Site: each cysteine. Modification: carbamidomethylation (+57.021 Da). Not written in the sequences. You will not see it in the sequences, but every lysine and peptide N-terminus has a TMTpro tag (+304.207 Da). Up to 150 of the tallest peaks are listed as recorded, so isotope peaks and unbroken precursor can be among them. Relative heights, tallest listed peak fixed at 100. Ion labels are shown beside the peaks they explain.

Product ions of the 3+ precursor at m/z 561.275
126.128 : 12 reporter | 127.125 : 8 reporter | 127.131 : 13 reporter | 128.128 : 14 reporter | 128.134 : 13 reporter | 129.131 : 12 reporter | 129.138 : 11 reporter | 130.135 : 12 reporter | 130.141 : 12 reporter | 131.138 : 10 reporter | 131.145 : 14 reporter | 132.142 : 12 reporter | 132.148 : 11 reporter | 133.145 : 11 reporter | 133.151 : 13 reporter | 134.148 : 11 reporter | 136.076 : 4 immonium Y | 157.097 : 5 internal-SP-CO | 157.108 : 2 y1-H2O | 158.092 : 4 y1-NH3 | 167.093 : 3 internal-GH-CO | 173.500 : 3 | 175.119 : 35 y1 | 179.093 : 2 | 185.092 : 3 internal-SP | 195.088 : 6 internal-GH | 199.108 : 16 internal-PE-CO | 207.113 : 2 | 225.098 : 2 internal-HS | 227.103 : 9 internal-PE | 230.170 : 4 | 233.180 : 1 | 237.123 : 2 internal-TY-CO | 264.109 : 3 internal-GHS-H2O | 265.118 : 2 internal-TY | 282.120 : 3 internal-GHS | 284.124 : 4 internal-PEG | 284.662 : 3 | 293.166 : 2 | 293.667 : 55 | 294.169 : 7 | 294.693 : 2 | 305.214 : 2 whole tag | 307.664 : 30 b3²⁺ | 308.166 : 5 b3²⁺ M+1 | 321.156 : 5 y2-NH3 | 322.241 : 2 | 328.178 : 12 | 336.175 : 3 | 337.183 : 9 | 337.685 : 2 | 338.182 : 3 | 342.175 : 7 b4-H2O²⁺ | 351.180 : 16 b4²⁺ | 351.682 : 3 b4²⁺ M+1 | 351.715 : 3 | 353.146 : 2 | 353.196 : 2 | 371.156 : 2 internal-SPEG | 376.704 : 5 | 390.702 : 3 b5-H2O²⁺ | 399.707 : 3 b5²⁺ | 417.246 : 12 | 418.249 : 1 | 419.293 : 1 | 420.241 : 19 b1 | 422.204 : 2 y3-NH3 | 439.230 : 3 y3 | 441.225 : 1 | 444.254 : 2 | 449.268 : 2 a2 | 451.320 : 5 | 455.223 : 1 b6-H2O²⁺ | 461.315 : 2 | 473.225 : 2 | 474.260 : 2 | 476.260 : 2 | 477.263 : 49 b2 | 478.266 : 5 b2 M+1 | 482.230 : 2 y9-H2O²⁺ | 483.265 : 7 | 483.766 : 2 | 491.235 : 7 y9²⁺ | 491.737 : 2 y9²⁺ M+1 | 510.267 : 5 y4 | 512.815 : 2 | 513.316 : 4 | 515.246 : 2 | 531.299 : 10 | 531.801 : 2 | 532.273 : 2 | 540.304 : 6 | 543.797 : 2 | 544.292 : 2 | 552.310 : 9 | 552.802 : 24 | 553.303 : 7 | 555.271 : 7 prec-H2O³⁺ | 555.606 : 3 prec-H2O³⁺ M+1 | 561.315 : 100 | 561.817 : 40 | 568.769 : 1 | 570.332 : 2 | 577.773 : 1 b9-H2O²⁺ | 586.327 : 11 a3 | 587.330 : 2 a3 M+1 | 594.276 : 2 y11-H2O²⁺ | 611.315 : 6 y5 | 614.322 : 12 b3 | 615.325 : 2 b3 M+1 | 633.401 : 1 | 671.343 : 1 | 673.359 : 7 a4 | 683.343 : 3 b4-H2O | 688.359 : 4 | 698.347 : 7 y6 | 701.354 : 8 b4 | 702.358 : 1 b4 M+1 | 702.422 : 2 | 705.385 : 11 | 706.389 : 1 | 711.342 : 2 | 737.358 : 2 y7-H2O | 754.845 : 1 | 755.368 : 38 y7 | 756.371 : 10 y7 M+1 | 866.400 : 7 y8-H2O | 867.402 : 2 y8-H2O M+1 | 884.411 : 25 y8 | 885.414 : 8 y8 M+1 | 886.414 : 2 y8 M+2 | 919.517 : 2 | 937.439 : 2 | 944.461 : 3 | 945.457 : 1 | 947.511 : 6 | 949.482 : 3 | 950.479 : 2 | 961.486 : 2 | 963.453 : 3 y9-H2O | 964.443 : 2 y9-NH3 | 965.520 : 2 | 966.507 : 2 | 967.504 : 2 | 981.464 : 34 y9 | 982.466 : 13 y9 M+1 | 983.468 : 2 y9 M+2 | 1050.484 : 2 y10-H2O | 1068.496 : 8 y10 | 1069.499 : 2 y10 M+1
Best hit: DGHSPEGSTATYR - 99%
Formula: C64[13C]7H109N19[15N]2O26
Monoisotopic mass: 1680.8028 Da
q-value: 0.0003
Protein match: Peroxisomal membrane protein PEX14 (Pex14, Q642G4)
Residues: 279-291
Organism: Rattus norvegicus
Precursor neutral mass: 1680.803 Da

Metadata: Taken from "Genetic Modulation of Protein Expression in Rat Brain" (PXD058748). Sample organism: Rattus norvegicus. Conditions of this sample: material: whole brain. Digestion protease: trypsin. These are HCD spectra acquired on Orbitrap Fusion.